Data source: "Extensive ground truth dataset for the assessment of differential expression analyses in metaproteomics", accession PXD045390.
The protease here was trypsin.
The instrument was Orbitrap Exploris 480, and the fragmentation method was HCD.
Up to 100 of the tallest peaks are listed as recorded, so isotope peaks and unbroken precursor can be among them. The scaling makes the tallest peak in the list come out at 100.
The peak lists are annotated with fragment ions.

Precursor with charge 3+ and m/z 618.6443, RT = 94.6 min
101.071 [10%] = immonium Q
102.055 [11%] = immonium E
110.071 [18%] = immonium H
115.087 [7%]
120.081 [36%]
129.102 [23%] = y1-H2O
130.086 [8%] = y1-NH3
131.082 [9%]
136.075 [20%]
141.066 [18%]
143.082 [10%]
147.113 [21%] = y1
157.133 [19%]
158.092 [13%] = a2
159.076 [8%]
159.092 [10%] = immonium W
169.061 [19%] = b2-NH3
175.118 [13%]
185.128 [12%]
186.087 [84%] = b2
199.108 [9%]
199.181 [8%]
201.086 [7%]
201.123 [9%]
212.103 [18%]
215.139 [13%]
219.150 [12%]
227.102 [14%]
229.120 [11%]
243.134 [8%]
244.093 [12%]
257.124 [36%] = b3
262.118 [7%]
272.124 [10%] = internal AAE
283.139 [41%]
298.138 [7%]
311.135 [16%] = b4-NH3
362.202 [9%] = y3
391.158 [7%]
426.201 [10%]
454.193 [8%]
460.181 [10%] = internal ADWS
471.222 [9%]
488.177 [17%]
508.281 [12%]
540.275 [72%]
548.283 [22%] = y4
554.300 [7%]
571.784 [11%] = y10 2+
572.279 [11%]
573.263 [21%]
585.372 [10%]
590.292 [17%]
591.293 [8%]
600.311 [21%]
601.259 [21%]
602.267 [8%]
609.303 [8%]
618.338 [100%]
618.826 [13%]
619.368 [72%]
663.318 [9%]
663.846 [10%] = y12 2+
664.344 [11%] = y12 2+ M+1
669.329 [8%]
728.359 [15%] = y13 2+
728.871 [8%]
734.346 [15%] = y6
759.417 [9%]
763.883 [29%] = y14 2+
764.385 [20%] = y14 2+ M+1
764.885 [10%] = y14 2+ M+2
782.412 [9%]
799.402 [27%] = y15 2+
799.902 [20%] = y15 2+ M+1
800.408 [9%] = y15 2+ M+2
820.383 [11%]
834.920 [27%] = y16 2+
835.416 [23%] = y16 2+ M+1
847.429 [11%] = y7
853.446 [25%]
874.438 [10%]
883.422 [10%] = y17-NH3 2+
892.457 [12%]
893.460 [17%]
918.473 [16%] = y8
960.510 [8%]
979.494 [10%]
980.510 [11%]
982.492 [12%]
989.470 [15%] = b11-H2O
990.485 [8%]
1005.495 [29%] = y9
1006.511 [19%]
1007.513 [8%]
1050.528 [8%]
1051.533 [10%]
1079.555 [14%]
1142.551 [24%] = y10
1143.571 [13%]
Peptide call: ANAAAEALHSALADWSQK - firm
PTMs: none; Chemical formula: C80H124N24O27; Calculated monoisotopic mass: 1852.9068 Da; Precursor mass error: +2.3 ppm; Explained intensity: 39%; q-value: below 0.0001
Probable co-eluting peptide: SAPEALDFIM[Oxidation]K/2 at m/z 619.31, with 159.076 [b2] | 554.300 [y4] | 669.329 [y5] | 782.412 [y6] | 853.446 [y7] | 982.492 [y8]